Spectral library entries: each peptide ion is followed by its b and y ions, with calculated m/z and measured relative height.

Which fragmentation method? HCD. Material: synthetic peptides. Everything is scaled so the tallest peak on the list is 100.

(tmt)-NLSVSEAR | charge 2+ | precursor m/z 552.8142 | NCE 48
175.119 91 y1
246.156 100 y2
344.213 70 b1
375.199 4 y3
457.297 36 b2
462.231 6 y4
544.329 54 b3
561.299 3 y5
643.398 13 b4
648.331 6 y6
730.430 9 b5
761.415 4 y7
859.472 3 b6

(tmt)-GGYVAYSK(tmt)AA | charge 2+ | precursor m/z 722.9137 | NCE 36
287.192 30 b1
344.213 42 b2
507.276 100 b3
518.350 32 y3
605.382 65 y4
606.345 88 b4
642.871 75 b8^2+
677.382 92 b5
678.390 64 b9^2+
768.445 48 y5
839.482 55 y6
840.445 51 b6
927.477 21 b7
938.551 19 y7
1101.614 6 y8
1158.636 7 y9

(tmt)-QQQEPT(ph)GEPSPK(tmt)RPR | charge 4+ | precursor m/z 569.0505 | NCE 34
175.119 11 y1
272.172 8 y2
356.228 81 y7^3+
358.229 37 b1
418.249 31 y9^3+
441.795 4 y5^2+
486.287 70 b2
510.938 3 y11^3+
533.838 82 y7^2+
598.359 10 y8^2+
614.346 66 b3
626.870 25 y9^2+
743.389 100 b4
765.903 11 y11^2+
1207.519 4 b8

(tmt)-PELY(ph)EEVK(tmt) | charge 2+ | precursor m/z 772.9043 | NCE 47
327.223 4 b1
376.276 61 y1
456.266 100 b2
475.344 24 y2
569.350 33 b3
604.387 11 y3
733.429 10 y4
812.379 9 b4
941.422 8 b5
976.459 1 y5
1070.464 5 b6
1089.543 2 y6

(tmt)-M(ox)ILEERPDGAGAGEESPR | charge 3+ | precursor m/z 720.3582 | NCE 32
175.119 13 y1
272.172 7 y2
359.204 27 y3
488.246 20 y4
509.284 13 b6^2+
571.757 7 y12^2+
615.323 47 b8^2+
649.808 13 y13^2+
674.310 7 y6
714.329 80 y14^2+
732.416 20 b4
802.369 13 y8
835.392 13 y16^2+
836.414 13 b14^2+
891.935 13 y17^2+
900.935 13 b15^2+
930.428 100 y10
944.451 7 b16^2+
1142.507 33 y12

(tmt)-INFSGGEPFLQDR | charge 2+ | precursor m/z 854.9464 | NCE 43
175.119 100 y1
290.146 8 y2
343.254 55 b1
418.204 10 y3
457.297 48 b2
531.289 10 y4
604.366 20 b3
678.357 3 y5
691.398 14 b4
748.419 12 b5
775.410 62 y6
805.441 32 b6
934.483 48 b7
961.474 3 y8
1018.495 12 y9
1031.536 6 b8
1105.527 10 y10
1178.604 7 b9
1252.596 8 y11
1366.639 15 y12

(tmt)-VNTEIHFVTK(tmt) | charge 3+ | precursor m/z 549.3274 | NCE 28
329.239 1 b1
376.276 15 y1
430.763 31 y5^2+
443.282 1 b2
462.261 100 b6^2+
477.323 65 y2
487.305 15 y6^2+
535.795 42 b7^2+
544.329 8 b3
576.392 69 y3
585.329 14 b8^2+
635.853 3 b9^2+
673.372 37 b4
723.460 47 y4
786.456 42 b5
860.519 4 y5
923.515 3 b6

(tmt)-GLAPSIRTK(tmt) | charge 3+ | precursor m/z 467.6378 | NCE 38
239.165 1 y2^2+
287.192 15 b1
317.216 3 y3^2+
373.758 6 y4^2+
376.276 34 y1
400.276 34 b2
462.795 16 b7^2+
465.800 18 y6^2+
471.313 100 b3
477.323 62 y2
501.319 14 y7^2+
513.319 4 b8^2+
557.861 7 y8^2+
568.366 3 b4
633.424 1 y3
655.398 36 b5
768.482 4 b6
930.593 7 y6
1001.630 2 y7

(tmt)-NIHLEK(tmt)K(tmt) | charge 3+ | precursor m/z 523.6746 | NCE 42
297.682 5 b3^2+
344.213 83 b1
367.270 14 y2^2+
376.276 41 y1
431.792 13 y3^2+
457.297 44 b2
488.334 28 y4^2+
556.863 45 y5^2+
594.356 35 b3
597.374 6 b6^2+
613.405 18 y6^2+
707.440 100 b4
733.534 8 y2
836.483 13 b5
862.576 9 y3
975.660 10 y4
1112.719 4 y5

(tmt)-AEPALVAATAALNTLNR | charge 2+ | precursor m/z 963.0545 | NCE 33
175.119 11 y1
289.162 2 y2
301.207 27 b1
430.250 100 b2
503.294 2 y4
527.303 5 b3
598.340 16 b4
617.337 3 y5
711.424 17 b5
730.421 2 y6
801.458 3 y7
810.492 13 b6
872.495 4 y8
881.529 7 b7
952.567 4 b8
973.543 5 y9
1044.580 5 y10
1053.614 2 b9
1115.617 11 y11
1124.651 1 b10
1195.688 2 b11
1214.685 7 y12
1327.769 3 y13
1398.806 2 y14
1495.859 15 y15
1624.902 2 y16

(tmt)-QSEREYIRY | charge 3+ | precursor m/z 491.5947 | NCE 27
182.081 41 y1
338.182 21 y2
358.229 28 b1
365.706 63 b4^2+
430.227 55 b5^2+
445.261 38 b2
450.240 100 y6^2+
451.266 42 y3
511.759 67 b6^2+
558.278 14 y8^2+
568.301 87 b7^2+
574.303 97 b3
614.330 71 y4
743.372 77 y5

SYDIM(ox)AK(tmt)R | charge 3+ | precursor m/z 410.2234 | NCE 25
175.119 4 y1
251.103 7 b2
302.211 2 y3^2+
366.130 2 b3
375.728 4 y4^2+
432.270 17 y5^2+
489.784 100 y6^2+
571.315 12 y7^2+

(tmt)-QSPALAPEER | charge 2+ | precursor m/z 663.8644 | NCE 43
175.119 96 y1
304.162 100 y2
358.229 89 b1
433.204 2 y3
445.261 53 b2
530.257 26 y4
542.314 3 b3
601.294 15 y5
613.351 52 b4
714.378 7 y6
726.435 38 b5
785.415 5 y7
797.472 23 b6
882.468 27 y8
969.500 18 y9
1023.567 3 b8

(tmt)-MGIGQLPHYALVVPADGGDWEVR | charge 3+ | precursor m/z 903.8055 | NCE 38
175.119 13 y1
274.187 17 y2
361.211 3 b1
403.230 3 y3
418.232 4 b2
531.316 10 b3
532.300 95 b8^2+
551.252 4 y10^2+
588.338 8 b4
589.309 36 y4
613.831 56 b9^2+
649.350 100 b10^2+
705.892 37 b11^2+
716.396 54 b5
755.426 8 b12^2+
761.358 1 y6
818.379 43 y7
829.480 66 b6
926.533 1 b7
933.406 6 y8
1004.443 4 y9
1063.592 4 b8
1101.496 47 y10
1200.564 13 y11
1299.633 8 y12
1412.717 5 y13
1483.754 5 y14
1646.817 2 y15